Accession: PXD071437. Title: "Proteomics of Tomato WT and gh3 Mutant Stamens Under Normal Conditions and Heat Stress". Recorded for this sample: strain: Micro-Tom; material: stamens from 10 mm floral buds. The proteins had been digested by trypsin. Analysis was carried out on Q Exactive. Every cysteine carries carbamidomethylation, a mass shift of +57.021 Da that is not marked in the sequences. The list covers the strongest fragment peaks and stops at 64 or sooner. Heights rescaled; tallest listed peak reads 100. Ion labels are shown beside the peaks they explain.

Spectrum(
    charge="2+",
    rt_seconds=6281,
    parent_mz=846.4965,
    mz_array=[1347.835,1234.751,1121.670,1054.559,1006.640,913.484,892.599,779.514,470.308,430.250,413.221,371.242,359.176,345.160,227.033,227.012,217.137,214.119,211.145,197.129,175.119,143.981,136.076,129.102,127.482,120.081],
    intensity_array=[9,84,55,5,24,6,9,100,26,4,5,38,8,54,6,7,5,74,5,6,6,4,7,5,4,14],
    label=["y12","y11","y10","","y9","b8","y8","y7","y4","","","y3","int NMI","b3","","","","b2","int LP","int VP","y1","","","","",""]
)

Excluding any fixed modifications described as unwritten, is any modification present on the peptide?
No modification to report.

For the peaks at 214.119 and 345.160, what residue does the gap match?
Gap: 131.041 | Match: methionine (M) | Residue mass: 131.040

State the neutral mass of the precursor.
It is 1690.978 Da, since (m/z − 1.00728) × 2 gives that value.

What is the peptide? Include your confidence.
{"VNMILDNLPLVVPVR": 0.99}